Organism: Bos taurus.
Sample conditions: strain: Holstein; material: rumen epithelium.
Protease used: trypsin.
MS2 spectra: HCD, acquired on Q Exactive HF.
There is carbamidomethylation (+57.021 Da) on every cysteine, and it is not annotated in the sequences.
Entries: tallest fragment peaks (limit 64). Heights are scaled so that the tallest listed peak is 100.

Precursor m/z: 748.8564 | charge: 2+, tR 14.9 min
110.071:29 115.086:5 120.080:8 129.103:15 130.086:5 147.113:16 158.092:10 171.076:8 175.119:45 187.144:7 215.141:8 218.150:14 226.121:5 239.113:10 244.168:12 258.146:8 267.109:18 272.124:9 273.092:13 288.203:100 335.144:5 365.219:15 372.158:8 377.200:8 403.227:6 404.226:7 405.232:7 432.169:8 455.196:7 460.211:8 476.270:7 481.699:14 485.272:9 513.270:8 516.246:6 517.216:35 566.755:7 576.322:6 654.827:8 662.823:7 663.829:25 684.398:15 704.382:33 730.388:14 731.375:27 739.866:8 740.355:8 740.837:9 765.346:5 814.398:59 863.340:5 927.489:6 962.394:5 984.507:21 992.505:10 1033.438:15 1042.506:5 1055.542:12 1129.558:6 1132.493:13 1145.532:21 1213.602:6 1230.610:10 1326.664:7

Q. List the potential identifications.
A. HETHGGEDVAVFAK [0.99]

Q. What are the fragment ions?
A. 147.11 is y1 +K, 218.15 is y2 +A, 365.22 is y3 +F, 992.51 is y10, 1129.56 is y11 +H, 1230.61 is y12 +T, 267.11 is b2 +HE, 863.34 is b8, 432.17 is b8++, 962.39 is b9 +V, 481.70 is b9++, 1033.44 is b10 +A, 517.22 is b10++, 1132.49 is b11 +V, 566.76 is b11++, 129.10 is y1-H2O, 130.09 is y1-NH3, 1213.60 is y12-NH3, 239.11 is a2, 739.87 is precursor-H2O++, 740.36 is precursor-NH3++, 110.07 is immonium H, 120.08 is immonium F

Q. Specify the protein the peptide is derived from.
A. Alkaline phosphatase, tissue-nonspecific isozyme (ALPL, P09487), residues 451 to 464.